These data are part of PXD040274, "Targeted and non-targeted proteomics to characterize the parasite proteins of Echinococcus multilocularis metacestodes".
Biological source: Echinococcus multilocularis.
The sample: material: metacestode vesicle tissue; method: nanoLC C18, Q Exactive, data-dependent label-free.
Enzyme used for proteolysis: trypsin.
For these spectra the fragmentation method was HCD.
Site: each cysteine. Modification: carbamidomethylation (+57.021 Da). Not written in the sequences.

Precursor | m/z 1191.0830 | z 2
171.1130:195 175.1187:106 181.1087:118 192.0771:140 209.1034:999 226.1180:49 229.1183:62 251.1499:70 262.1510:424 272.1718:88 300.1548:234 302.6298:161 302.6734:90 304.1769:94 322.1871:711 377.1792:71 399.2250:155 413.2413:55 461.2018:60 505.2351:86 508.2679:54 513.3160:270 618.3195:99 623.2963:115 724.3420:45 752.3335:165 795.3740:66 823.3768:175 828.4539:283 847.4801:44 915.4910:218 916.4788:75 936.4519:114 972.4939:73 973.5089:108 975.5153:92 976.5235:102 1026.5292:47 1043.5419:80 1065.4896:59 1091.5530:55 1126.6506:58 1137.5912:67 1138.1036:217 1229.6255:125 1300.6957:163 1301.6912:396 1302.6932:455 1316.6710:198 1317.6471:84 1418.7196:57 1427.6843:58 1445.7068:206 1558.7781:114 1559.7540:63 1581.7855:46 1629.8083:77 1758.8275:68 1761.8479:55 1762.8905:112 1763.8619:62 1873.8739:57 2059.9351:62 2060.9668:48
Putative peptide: AHLWDEAIESWQSPILQDSR, probability 99%
Modifications: none
Chemical formula: C106H157N29O34
Calculated mass: 2380.1448 Da
Mass error: +2.8 ppm
Matched intensity: 56%
Stretches of unproven order: A1-H2, P14-I15
Annotation:
y1	175.1187
a2	181.1087
b2	209.1034
int HL	251.1499
y2	262.1510
b3-H2O	304.1769
b3	322.1871
y3	377.1792
y4	505.2351
b4	508.2679
y5	618.3195
b5	623.2963
a6	724.3420
b6	752.3335
a7	795.3740
b7	823.3768
y7	828.4539
y8	915.4910
b8	936.4519
y9-NH3	1026.5292
y9	1043.5419
b9	1065.4896
y10	1229.6255
y11	1316.6710
y12-H2O	1427.6843
y12	1445.7068
y13	1558.7781
y14	1629.8083
b15	1763.8619
y16	1873.8739
y17	2059.9351